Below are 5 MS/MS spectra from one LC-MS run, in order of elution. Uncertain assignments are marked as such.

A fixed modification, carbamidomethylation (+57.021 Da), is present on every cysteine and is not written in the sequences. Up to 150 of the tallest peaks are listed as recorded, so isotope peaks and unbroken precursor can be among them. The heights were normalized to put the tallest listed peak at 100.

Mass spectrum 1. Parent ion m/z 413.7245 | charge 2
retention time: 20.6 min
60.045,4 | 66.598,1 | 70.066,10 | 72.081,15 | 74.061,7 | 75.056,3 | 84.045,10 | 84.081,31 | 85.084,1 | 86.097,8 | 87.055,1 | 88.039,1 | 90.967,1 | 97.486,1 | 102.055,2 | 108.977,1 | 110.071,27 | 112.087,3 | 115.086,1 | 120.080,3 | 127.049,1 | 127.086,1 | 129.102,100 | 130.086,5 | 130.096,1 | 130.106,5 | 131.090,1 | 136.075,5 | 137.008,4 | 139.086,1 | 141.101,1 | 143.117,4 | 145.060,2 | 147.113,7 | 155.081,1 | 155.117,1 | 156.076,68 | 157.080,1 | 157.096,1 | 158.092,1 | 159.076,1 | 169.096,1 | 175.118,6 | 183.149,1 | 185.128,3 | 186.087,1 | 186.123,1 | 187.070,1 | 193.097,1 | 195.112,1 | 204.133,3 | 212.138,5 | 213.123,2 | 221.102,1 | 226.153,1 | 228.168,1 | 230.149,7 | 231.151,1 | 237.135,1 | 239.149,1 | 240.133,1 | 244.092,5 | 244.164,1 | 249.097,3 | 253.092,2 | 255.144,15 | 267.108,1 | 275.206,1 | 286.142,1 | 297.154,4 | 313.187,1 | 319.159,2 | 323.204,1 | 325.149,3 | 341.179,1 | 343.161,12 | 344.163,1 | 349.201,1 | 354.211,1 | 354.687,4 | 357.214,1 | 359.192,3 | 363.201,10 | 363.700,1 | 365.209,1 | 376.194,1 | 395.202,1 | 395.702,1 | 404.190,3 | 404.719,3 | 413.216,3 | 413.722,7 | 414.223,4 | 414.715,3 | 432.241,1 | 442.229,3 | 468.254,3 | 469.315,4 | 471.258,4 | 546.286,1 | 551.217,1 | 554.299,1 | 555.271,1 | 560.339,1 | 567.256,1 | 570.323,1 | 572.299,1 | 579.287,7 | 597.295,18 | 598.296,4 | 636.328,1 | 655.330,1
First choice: TKENVVH
Posterior probability: 0.99
Calculated mass: 825.4345 Da
Intensity explained: 53%
Residues the ladder does not order: none
Peak annotations: imm V 72.081; a(1) 74.061; imm E-H2O 84.045; imm K-NH3 84.081; imm K-NH3 13C 85.084; imm N 87.055; imm E 102.055; imm H 110.071; y(1) 156.076; y(1) 13C 157.080; b(2)-H2O 212.138; b(2)-NH3 213.123; b(2) 230.149; b(2) 13C 231.151; y(2)-H2O 237.135; int EN 244.092; y(2) 255.144; int NVV 313.187; int ENV-H2O 325.149; b(3)-H2O 341.179; int ENV 343.161; int ENV 13C 344.163; y(3) 354.211; y(6)-NH3 2+ 354.687; b(3) 359.192; y(6) 2+ 363.201; y(6) 2+ 13C 363.700; p-H2O 2+ 404.719; p 2+ 413.722; p 2+ 13C 414.223; int ENVV 442.229; y(4) 468.254; b(5)-NH3 555.271; b(5) 572.299; y(5)-H2O 579.287; y(5) 597.295; y(5) 13C 598.296

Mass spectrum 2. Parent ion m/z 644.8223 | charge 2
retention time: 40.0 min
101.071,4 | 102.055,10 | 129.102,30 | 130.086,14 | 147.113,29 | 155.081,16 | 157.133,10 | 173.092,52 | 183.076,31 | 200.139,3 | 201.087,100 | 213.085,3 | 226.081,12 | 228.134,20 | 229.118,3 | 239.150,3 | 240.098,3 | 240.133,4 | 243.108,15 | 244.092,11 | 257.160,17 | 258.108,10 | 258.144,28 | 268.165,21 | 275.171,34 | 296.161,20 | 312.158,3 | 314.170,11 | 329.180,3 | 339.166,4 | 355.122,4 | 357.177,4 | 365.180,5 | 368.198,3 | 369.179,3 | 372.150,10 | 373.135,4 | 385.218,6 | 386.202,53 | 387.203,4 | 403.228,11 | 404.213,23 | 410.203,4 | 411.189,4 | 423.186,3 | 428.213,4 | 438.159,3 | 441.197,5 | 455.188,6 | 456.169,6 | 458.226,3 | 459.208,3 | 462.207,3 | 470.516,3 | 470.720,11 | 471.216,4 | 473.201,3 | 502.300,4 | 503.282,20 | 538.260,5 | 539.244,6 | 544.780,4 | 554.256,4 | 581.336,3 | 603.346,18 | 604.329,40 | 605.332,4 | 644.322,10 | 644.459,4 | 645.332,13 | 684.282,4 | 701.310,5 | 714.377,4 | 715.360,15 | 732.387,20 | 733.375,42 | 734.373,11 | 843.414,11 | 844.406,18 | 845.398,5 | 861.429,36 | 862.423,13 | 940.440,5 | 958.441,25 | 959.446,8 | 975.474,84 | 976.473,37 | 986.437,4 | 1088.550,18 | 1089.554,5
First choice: EAINQETVQ[+0.9840]QK
Posterior probability: 0.65
Next best: EAINQ[+0.9840]ETVQQK 0.05; none of these 0.30
The fragments leave the site open.
Peak annotations, assuming the first: imm Q 101.071; a(1) 102.055; y(1)-H2O 129.102; y(1)-NH3 130.086; y(1) 147.113; a(2) 173.092; b(2)-H2O 183.076; int IN-CO 200.139; b(2) 201.087; int IN 228.134; int VQ[+0.9840] 229.118; int QE-H2O 240.098; int NQ 243.108; y(2)-H2O 257.160; int QE 258.108; y(2)-NH3 258.144; y(2) 275.171; b(3)-H2O 296.161; b(3) 314.170; int VQ[+0.9840]Q 357.177; int NQE 372.150; y(3)-H2O 386.202; y(3)-H2O 13C 387.203; y(3) 404.213; b(4)-H2O 410.203; b(4)-NH3 411.189; b(4) 428.213; int QETV 458.226; int ETVQ[+0.9840] 459.208; int NQET 473.201; y(4) 503.282; b(5)-H2O 538.260; b(5)-NH3 539.244; y(9) 2+ 544.780; y(5) 604.329; y(5) 13C 605.332; y(6)-H2O 715.360; y(6) 733.375; y(6) 13C 734.373; y(7)-H2O 843.414; y(7)-NH3 844.406; y(7) 861.429; y(8)-NH3 958.441; y(8)-NH3 13C 959.446; y(8) 975.474; y(8) 13C 976.473; y(9) 1088.550; y(9) 13C 1089.554

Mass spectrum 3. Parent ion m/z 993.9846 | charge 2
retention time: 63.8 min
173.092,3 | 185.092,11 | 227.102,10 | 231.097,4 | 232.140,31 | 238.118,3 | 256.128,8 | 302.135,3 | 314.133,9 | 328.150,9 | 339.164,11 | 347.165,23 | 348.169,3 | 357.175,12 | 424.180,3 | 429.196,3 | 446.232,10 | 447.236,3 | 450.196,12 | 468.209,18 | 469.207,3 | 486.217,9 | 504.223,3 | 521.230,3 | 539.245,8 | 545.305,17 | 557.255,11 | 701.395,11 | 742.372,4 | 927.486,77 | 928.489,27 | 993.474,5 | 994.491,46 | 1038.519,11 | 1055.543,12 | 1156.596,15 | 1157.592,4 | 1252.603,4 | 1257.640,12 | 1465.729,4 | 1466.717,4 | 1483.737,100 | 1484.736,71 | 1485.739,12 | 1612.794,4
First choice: ATTTEPETTQPEGVVVN[+0.9840]GR
Posterior probability: 0.99
Calculated mass: 1985.9542 Da
Intensity explained: 78%
Organism: Macaca mulatta
Residues the ladder does not order: A1-T2, P6-E7, P11-E12, G13-V14, G18-R19
Peak annotations: b(2) 173.092; int EP 227.102; int TE 231.097; y(2) 232.140; b(3)-H2O 256.128; int TEP 328.150; y(3) 347.165; y(3) 13C 348.169; b(4)-H2O 357.175; int TTEP 429.196; y(4) 446.232; y(4) 13C 447.236; b(5)-H2O 486.217; b(5) 504.223; y(5) 545.305; int PETTQ 557.255; y(7) 701.395; y(14) 2+ 742.372; y(9) 927.486; y(9) 13C 928.489; y(10)-NH3 1038.519; y(10) 1055.543; y(11) 1156.596; y(11) 13C 1157.592; y(12) 1257.640; y(14)-H2O 1465.729; y(14) 1483.737; y(14) 13C 1484.736; y(14) 13C2 1485.739; y(15) 1612.794

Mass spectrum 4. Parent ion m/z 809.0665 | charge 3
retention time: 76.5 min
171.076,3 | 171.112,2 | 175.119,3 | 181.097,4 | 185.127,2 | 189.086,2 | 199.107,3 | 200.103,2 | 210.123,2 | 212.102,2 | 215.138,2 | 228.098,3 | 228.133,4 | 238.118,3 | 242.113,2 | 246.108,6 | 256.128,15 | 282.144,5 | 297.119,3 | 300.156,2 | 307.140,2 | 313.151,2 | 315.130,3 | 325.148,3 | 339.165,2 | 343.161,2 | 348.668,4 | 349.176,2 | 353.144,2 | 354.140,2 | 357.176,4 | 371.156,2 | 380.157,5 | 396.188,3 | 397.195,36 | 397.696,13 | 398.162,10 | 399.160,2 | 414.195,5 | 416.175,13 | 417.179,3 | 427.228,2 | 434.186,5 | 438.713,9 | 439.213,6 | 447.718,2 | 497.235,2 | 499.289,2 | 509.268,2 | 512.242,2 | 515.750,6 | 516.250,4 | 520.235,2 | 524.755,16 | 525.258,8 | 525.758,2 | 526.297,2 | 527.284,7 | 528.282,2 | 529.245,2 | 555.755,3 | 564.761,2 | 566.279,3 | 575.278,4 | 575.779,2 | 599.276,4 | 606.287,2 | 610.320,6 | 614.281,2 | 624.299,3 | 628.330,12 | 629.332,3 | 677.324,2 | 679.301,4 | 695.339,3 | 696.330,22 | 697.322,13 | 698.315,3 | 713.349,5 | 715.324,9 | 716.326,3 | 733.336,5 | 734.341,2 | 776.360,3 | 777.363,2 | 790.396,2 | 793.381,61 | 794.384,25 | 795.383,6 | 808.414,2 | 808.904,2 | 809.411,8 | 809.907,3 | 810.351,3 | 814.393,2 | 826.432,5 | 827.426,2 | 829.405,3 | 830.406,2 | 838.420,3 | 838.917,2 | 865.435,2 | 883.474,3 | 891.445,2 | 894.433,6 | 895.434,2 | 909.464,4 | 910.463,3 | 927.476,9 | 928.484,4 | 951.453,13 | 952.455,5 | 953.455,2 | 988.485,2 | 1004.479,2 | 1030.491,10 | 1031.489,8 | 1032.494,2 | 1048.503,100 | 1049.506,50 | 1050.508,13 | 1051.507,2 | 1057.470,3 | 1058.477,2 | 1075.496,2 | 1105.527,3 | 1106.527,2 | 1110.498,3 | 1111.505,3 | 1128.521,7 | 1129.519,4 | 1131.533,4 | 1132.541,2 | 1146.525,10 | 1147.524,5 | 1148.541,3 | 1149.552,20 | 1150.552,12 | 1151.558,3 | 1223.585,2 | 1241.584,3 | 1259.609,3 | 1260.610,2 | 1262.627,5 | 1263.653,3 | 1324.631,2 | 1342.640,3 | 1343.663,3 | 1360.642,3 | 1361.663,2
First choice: LADGGWLIPSDDGKAGKEEFYR picked at isotope +1
Posterior probability: 0.40
Next best: none of these 0.60
Peak annotations: y(1) 175.119; b(2) 185.127; b(3)-H2O 282.144; b(3) 300.156; b(4)-H2O 339.165; b(4) 357.176; b(5)-H2O 396.188; b(5) 414.195; y(4) 614.281; b(7)-H2O 695.339; b(7) 713.349; b(8) 826.432

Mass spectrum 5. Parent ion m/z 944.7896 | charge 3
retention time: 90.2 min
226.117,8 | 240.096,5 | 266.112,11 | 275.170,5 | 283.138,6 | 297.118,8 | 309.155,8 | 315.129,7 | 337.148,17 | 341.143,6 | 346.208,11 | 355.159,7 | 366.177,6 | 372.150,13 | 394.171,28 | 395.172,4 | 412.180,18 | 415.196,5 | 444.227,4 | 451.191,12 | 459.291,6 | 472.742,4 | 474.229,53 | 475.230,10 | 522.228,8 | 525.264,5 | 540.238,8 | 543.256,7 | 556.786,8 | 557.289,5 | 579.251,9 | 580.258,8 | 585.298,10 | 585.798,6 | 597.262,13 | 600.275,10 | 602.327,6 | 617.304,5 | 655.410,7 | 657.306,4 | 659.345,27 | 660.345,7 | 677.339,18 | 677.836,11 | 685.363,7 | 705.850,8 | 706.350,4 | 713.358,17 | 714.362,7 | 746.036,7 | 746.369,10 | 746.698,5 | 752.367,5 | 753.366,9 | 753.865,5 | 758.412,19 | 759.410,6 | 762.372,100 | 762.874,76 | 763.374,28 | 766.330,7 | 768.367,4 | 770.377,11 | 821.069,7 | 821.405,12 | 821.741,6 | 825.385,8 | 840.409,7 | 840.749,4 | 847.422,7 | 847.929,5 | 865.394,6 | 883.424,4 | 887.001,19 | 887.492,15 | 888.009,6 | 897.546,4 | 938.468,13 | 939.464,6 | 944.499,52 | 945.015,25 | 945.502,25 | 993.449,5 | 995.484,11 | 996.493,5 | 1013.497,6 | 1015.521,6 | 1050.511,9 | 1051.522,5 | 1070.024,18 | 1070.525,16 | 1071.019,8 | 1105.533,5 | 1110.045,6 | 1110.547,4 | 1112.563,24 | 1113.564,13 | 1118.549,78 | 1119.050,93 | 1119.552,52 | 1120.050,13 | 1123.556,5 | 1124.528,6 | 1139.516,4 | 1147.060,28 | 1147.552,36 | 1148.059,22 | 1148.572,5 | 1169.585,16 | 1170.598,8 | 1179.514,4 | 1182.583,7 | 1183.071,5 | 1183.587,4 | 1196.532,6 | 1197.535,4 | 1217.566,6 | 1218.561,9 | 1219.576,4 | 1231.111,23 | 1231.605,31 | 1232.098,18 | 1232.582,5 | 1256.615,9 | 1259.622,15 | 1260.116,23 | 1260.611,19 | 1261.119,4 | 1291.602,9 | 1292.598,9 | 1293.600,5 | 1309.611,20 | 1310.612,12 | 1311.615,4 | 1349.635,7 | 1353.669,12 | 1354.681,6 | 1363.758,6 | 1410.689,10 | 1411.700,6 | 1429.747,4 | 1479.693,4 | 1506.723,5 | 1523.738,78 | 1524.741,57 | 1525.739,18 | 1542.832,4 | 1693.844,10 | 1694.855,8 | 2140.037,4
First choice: GEQGPAGPP[+15.9949]GFQGLP[+15.9949]GPSGPAGEVGKP[+15.9949]GER
Posterior probability: 0.75
Next best: none of these 0.25
Peak annotations: int GPA 226.117; int QGP 283.138; b(3)-H2O 297.118; b(3) 315.129; int P[+15.9949]GPS 355.159; b(4) 372.150; int EQGP 412.180; int PP[+15.9949]GF 415.196; y(8) 2+ 444.227; b(5)-H2O 451.191; y(9) 2+ 472.742; y(4) 474.229; y(4) 13C 475.230; b(6)-H2O 522.228; b(6) 540.238; int PP[+15.9949]GFQ 543.256; y(11) 2+ 556.786; y(11) 2+ 13C 557.289; b(7)-H2O 579.251; y(12) 2+ 585.298; y(12) 2+ 13C 585.798; b(7) 597.262; int PP[+15.9949]GFQG 600.275; y(5) 602.327; y(6) 659.345; y(6) 13C 660.345; y(14) 2+ 677.339; y(14) 2+ 13C 677.836; y(15) 2+ 705.850; y(15) 2+ 13C 706.350; y(16)-H2O 2+ 753.366; y(16)-H2O 2+ 13C 753.865; y(7) 758.412; y(7) 13C 759.410; y(16) 2+ 762.372; y(16) 2+ 13C 762.874; y(16) 2+ 13C2 763.374; y(18) 2+ 847.422; y(18) 2+ 13C 847.929; b(11)-H2O 993.449; y(21) 2+ 1013.497; y(10) 1015.521; y(22) 2+ 1070.024; y(22) 2+ 13C 1070.525; y(22) 2+ 13C2 1071.019; y(23)-NH3 2+ 1110.045; y(23)-NH3 2+ 13C 1110.547; y(11) 1112.563; y(11) 13C 1113.564; y(23) 2+ 1118.549; y(23) 2+ 13C 1119.050; y(23) 2+ 13C2 1119.552; y(23) 2+ 13C3 1120.050; b(12) 1139.516; y(24) 2+ 1147.060; y(24) 2+ 13C 1147.552; y(24) 2+ 13C2 1148.059; y(12) 1169.585; y(12) 13C 1170.598; b(13)-NH3 1179.514; y(25) 2+ 1182.583; b(13) 1196.532; b(13) 13C 1197.535; y(26) 2+ 1231.111; y(26) 2+ 13C 1231.605; y(26) 2+ 13C2 1232.098; y(13) 1256.615; y(27) 2+ 1259.622; y(27) 2+ 13C 1260.116; y(27) 2+ 13C2 1260.611; y(27) 2+ 13C3 1261.119; b(14)-H2O 1291.602; b(14)-NH3 1292.598; b(14)-NH3 13C 1293.600; b(14) 1309.611; b(14) 13C 1310.612; b(14) 13C2 1311.615; y(14) 1353.669; y(14) 13C 1354.681; y(15) 1410.689; y(15) 13C 1411.700; b(16) 1479.693; y(16)-NH3 1506.723; y(16) 1523.738; y(16) 13C 1524.741; y(16) 13C2 1525.739; y(18) 1693.844; y(18) 13C 1694.855

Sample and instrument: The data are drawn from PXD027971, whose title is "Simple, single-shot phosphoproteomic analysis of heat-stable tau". The study's record names Macaca mulatta and Rattus norvegicus. Heat-stable (boiled, high salt, beta-mercaptoethanol) brain lysate; DTT or TCEP reduction, iodoacetamide alkylation, trypsin digestion, C18 desalting; total or TiO2-enriched phosphopeptides; nanoAcquity C18 140 min gradient, Q Exactive Plus, top-20 DDA HCD. Sample details: material: dorsolateral prefrontal cortex; time: 15.5 years of age; age group: young; extract: heat-stable fraction, total lysate (unenriched). Proteolysis: trypsin.